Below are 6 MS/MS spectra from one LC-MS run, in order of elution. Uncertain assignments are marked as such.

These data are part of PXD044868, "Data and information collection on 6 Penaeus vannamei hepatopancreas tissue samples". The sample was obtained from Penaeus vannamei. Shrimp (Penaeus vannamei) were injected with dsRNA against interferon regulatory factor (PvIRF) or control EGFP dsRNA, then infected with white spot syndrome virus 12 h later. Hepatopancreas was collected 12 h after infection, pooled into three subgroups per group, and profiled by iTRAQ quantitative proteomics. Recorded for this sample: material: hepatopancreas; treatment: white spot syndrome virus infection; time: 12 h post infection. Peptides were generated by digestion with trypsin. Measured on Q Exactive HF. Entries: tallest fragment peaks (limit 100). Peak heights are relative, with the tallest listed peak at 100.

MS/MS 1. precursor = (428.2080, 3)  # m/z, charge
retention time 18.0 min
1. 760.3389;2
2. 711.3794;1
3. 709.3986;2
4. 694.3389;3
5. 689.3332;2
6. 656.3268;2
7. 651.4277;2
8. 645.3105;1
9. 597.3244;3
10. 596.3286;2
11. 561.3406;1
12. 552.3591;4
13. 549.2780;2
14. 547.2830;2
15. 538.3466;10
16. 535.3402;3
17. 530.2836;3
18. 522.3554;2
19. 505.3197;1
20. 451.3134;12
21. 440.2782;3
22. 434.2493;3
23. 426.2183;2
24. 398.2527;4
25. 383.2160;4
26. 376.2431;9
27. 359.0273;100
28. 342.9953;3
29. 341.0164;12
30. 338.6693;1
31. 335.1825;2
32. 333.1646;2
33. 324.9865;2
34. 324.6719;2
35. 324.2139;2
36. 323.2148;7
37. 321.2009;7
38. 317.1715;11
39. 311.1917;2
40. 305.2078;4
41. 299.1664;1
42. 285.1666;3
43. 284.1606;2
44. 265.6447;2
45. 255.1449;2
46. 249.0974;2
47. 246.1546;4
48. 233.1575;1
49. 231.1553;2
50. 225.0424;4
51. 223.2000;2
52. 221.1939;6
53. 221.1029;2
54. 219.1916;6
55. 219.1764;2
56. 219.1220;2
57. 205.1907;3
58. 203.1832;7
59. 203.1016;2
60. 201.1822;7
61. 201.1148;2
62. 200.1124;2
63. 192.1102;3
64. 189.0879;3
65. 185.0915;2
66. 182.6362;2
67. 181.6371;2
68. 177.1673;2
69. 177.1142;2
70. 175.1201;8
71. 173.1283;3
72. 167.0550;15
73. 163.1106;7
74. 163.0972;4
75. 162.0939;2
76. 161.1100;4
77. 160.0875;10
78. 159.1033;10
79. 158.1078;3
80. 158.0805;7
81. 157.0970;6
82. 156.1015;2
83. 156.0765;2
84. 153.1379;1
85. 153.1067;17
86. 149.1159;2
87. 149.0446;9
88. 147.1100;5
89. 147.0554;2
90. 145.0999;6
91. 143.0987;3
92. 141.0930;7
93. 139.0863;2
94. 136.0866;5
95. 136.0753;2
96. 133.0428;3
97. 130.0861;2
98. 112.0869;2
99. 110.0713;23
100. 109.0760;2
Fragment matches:
mz,ion
175.1201,y1
246.1546,y2
383.2160,y3
192.1102,y3++
530.2836,y4
265.6447,y4++
645.3105,y5
760.3389,y6
376.2431,b1
110.0713,imm H
112.0869,imm R-NH3
Suggested sequence: [+304.2054]-AM[+15.9949]DDFHAR
Posterior probability: 85%
Runners-up: none of these (15%)

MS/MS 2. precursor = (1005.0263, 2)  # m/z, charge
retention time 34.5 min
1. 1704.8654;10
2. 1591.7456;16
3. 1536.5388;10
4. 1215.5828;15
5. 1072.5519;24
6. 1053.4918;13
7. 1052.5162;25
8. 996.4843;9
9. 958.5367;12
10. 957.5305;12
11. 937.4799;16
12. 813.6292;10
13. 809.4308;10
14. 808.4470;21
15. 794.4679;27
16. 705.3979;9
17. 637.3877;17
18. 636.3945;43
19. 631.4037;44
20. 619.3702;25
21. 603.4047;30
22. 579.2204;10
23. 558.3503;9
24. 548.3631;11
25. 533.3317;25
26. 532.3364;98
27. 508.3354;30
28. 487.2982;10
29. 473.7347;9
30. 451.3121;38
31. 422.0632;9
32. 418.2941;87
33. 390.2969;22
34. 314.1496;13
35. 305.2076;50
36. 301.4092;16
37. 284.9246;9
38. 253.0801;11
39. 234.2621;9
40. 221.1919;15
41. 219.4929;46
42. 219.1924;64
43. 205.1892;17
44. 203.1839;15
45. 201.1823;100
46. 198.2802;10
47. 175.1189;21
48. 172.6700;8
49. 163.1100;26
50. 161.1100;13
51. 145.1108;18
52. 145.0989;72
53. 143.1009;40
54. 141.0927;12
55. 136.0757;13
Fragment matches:
mz,ion
451.3121,y1
508.3354,y2
636.3945,y3
808.4470,y5
937.4799,y6
1052.5162,y7
1215.5828,y8
1591.7456,y11
418.2941,b1
532.3364,b2
631.4037,b3
794.4679,b4
957.5305,b5
1072.5519,b6
619.3702,y3-NH3
390.2969,a1
603.4047,a3
136.0757,imm Y
958.5367,b5 M+1
Suggested sequence: [+304.2054]-INVYYN[+0.9840]EGN[+0.9840]QGK[+304.2054]
Posterior probability: 95%

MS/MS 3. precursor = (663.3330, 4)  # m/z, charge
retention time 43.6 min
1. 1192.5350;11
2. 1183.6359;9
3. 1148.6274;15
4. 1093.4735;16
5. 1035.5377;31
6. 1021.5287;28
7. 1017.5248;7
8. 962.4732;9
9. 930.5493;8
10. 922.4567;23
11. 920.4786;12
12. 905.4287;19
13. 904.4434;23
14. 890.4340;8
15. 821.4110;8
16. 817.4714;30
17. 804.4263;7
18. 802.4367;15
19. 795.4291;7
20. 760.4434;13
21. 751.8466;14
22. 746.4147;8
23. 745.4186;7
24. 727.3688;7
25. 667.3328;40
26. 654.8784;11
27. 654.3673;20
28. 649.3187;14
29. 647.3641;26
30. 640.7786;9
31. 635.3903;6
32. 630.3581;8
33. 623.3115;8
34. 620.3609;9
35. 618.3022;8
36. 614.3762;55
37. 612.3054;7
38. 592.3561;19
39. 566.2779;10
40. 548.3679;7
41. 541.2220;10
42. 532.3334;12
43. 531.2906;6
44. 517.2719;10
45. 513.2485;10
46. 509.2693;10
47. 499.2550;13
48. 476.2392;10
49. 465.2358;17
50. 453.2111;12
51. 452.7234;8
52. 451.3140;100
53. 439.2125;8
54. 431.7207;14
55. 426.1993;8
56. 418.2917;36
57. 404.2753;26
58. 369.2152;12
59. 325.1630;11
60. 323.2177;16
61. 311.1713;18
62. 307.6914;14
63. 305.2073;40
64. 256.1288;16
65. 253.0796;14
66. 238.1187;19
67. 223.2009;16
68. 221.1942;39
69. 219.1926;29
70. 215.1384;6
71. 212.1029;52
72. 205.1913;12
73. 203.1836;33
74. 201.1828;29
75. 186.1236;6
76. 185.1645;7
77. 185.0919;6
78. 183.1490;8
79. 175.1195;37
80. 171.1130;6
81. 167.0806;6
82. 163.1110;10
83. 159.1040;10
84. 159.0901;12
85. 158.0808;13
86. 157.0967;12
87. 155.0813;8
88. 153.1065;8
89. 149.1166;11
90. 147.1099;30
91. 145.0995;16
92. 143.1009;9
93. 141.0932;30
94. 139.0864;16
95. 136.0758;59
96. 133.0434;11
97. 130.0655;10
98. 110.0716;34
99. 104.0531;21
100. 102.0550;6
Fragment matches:
mz,ion
451.3140,y1
614.3762,y2
307.6914,y2++
745.4186,y3
802.4367,y4
962.4732,y5
1192.5350,y7
751.8466,y10++
465.2358,b1
566.2779,b2
667.3328,b3
821.4110,b5
922.4567,b6
1035.5377,b7
1148.6274,b8
649.3187,b3-H2O
904.4434,b6-H2O
1017.5248,b7-H2O
238.1187,int(TPG-H2O)
256.1288,int(TPG)
311.1713,int(PNV)
426.1993,int(PNVN[+0.9840])
541.2220,int(PNVN[+0.9840]D)
104.0531,imm M
133.0434,imm C(cam)
136.0758,imm Y
Suggested sequence: [+304.2054]-C[+57.0215]TTPGTLIPNVN[+0.9840]DC[+57.0215]GMYK[+304.2054]
Posterior probability: 55%
Runners-up: [+304.2054]-C[+57.0215]TTPGTLIPN[+0.9840]VNDC[+57.0215]GMYK[+304.2054] (30%)

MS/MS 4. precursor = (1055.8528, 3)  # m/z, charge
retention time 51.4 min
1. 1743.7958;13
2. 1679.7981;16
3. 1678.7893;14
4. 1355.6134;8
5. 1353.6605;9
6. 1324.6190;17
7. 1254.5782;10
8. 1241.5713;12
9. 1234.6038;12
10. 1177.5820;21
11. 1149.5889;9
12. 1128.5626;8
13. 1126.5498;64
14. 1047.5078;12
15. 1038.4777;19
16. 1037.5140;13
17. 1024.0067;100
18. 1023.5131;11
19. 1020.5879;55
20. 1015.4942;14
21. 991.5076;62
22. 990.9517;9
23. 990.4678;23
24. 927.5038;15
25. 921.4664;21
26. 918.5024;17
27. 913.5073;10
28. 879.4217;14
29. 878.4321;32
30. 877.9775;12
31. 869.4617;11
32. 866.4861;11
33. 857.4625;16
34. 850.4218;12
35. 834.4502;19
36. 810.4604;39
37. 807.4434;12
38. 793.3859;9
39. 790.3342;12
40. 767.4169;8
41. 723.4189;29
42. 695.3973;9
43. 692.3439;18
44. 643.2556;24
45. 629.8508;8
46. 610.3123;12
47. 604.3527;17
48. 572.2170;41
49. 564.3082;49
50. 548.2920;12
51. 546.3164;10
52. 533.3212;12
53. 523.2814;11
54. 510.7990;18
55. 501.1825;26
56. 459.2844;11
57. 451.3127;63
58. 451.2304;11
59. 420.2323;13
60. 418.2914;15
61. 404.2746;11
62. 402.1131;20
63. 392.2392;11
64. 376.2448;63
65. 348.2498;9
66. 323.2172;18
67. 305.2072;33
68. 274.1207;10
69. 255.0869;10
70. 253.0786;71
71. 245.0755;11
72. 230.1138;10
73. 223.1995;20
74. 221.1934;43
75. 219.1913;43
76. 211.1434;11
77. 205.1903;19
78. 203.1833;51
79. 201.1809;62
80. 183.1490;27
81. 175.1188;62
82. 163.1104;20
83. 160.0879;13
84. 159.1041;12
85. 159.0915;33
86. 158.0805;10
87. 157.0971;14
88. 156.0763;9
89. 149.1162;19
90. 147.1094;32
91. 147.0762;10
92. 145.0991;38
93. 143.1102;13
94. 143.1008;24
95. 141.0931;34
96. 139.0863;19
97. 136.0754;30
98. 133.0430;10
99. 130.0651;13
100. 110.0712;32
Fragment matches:
mz,ion
451.3127,y1
723.4189,y4
810.4604,y5
1020.5879,y7
510.7990,y7++
392.2392,b1
692.3439,b4
878.4321,b5
991.5076,b6
1177.5820,b7
1234.6038,b8
1743.7958,b13
850.4218,a5
1149.5889,a7
133.0430,imm C(cam)
136.0754,imm Y
159.0915,imm W
305.2072,intact tag
Suggested sequence: [+304.2054]-SGDQWLWGGN[+0.9840]SSYC[+57.0215]LEPISGTNK[+304.2054]
Posterior probability: 45%
Runners-up: [+304.2054]-SGDQWLWGGNSSYC[+57.0215]LEPISGTNK[+304.2054] isolated at M+1 (45%)

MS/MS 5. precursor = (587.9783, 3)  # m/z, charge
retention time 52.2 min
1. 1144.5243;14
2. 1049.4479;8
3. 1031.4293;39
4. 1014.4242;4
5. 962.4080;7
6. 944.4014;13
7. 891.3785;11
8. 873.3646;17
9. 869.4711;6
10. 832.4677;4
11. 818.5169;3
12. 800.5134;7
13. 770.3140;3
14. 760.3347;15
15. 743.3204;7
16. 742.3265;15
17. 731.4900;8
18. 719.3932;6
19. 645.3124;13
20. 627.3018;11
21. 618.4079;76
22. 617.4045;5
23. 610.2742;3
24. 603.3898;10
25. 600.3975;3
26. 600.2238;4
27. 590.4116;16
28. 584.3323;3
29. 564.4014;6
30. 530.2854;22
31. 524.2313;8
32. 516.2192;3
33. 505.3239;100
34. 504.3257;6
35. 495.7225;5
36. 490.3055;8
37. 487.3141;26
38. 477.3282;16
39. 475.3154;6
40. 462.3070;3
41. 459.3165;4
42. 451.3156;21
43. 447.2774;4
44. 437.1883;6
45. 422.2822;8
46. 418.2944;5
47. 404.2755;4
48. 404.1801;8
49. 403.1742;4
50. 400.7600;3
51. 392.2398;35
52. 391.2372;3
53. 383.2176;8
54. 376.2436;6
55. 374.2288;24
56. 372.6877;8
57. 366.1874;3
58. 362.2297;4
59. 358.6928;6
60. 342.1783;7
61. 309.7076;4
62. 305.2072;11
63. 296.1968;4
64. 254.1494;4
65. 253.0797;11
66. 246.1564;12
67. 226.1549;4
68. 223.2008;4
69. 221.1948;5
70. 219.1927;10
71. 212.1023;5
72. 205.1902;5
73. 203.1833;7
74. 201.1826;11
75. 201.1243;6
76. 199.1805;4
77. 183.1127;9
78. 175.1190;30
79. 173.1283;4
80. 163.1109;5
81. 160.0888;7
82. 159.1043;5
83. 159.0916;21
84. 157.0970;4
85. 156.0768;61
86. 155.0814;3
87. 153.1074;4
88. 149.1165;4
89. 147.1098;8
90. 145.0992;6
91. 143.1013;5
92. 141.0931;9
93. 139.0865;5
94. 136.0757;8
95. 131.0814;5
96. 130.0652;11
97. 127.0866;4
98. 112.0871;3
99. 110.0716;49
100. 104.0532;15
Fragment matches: none made
Suggested sequence: no peptide assigned

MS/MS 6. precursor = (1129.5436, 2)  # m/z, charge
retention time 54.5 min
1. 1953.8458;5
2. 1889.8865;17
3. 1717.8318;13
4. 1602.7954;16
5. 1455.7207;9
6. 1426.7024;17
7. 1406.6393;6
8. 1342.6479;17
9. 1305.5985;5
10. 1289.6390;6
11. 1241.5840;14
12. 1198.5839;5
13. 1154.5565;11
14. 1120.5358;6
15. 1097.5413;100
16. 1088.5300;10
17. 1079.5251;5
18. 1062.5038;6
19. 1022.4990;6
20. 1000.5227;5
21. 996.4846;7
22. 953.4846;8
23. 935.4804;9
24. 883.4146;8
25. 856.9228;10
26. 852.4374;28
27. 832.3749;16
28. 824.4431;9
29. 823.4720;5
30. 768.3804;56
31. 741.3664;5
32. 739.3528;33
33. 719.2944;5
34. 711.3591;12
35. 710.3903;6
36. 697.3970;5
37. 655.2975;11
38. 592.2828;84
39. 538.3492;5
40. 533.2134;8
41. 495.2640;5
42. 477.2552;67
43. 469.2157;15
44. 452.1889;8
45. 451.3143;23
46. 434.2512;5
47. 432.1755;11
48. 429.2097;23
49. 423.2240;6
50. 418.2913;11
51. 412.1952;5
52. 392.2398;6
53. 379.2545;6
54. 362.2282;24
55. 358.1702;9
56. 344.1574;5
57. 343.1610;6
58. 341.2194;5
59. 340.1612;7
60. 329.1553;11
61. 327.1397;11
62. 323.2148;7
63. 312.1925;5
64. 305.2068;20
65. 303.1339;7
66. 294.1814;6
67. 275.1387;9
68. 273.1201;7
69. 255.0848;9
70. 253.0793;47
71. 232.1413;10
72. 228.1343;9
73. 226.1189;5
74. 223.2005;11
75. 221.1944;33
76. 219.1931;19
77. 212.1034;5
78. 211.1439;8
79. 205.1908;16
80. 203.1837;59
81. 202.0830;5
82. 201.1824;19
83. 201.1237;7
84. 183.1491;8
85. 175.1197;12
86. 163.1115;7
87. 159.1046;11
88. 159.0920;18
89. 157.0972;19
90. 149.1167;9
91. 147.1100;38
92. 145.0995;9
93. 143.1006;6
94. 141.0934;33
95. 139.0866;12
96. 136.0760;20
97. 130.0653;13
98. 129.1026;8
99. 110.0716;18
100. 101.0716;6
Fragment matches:
mz,ion
175.1197,y1
232.1413,y2
329.1553,y3
533.2134,y5
719.2944,y6
832.3749,y7
1305.5985,y12
1406.6393,y13
362.2282,b1
477.2552,b2
592.2828,b3
739.3528,b4
852.4374,b5
953.4846,b6
1097.5413,b8
1198.5839,b9
1426.7024,b11
412.1952,y4-CH4SO
469.2157,y5-CH4SO
655.2975,y6-CH4SO
768.3804,y7-CH4SO
996.4846,y9-CH4SO
1154.5565,y11-CH4SO
1241.5840,y12-CH4SO
1455.7207,y14-CH4SO
1602.7954,y15-CH4SO
935.4804,b6-H2O
1022.4990,b7-H2O
1079.5251,b8-H2O
711.3591,a4
824.4431,a5
1120.5358,p-H2O++
159.0920,imm W
Suggested sequence: [+304.2054]-GDDFLTSGTLDLWGM[+15.9949]N[-17.0265]GR
Posterior probability: 75%
Runners-up: none of these (25%)